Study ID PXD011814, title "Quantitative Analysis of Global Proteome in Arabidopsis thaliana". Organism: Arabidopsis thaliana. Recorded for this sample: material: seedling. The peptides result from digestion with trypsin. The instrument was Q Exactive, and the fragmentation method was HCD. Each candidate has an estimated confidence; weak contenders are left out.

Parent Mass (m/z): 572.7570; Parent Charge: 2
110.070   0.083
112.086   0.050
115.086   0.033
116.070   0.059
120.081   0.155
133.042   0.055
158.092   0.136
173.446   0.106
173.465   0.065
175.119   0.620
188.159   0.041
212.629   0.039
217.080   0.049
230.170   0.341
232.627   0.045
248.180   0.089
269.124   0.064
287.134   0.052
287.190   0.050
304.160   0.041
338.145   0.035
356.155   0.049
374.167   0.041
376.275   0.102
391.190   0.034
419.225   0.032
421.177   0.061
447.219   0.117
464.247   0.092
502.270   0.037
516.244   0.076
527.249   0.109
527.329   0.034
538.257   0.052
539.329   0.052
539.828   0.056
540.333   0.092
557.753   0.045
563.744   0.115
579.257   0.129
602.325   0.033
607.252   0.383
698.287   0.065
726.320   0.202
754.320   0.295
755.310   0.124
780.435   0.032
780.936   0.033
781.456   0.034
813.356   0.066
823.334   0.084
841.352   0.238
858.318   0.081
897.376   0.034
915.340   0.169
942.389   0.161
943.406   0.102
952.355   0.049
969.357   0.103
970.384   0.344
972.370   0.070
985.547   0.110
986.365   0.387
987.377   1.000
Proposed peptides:
- [+229.1629]-GC[+57.0215]C[+57.0215]FSER: firm, 99%
Modifications: a TMT 6/10/11-plex tag on the N-terminus, carbamidomethylation on C2 and carbamidomethylation on C3 | Monoisotopic mass: 1143.5004 Da | Precursor error: -0.8 ppm | Cleavages seen: 6 of 6 | Protein's organism: Arabidopsis thaliana | Neutral mass: 1143.499 Da | Order not fixed by the main ion series: none
Peak assignments:
112.086  imm. R-NH3
120.081  imm. F
133.042  imm. C(cam)
158.092  y1-NH3
175.119  y1
230.170  intact tag
287.134  y2-NH3
287.190  b1
304.160  y2
374.167  y3-NH3
391.190  y3
419.225  a2
447.219  b2
538.257  y4
563.744  prec-H2O++
579.257  a3
607.252  b3
698.287  y5
726.320  a4
754.320  b4
813.356  a5
823.334  b5-H2O
841.352  b5
858.318  y6
942.389  a6
970.384  b6